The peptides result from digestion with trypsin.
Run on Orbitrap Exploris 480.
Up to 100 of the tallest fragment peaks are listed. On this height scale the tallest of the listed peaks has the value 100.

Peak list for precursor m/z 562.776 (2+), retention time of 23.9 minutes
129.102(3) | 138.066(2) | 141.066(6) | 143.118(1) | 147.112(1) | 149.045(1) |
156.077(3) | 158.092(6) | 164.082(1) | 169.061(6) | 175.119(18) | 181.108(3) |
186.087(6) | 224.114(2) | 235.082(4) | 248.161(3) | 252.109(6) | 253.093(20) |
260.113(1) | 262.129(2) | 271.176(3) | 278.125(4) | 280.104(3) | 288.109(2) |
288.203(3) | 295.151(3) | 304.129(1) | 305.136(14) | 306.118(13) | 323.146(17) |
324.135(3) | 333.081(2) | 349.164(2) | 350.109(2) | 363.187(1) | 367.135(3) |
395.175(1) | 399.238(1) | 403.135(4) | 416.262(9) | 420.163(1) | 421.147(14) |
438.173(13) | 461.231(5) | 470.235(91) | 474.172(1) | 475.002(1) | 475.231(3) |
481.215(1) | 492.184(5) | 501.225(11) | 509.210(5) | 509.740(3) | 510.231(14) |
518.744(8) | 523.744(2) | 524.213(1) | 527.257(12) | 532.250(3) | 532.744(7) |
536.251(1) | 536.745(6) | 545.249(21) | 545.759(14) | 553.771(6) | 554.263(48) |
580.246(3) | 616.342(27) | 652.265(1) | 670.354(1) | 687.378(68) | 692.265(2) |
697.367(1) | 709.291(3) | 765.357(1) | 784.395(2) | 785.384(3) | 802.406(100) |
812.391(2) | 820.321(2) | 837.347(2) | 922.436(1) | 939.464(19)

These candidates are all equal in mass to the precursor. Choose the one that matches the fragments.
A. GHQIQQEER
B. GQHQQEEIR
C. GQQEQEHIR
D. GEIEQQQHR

GQHQQEEIR, candidate B.

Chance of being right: 0.90
Annotation:
- a2+, 158.092
- b2-NH3+, 169.061
- y1+, 175.119
- b2+, 186.087
- y2-NH3+, 271.176
- y2+, 288.203
- a3+, 295.151
- b3-H2O+, 305.136
- b3-NH3+, 306.118
- b3+, 323.146
- y3-H2O+, 399.238
- y7-H2O++, 461.231
- y7++, 470.235
- precursor-H2O++, 553.771
- precursor-NH3++, 554.263
- y6-H2O+, 784.395
- y6-NH3+, 785.384
- y6+, 802.406
- b7-NH3+, 820.321
- b7+, 837.347
- y7-NH3+, 922.436
- y7+, 939.464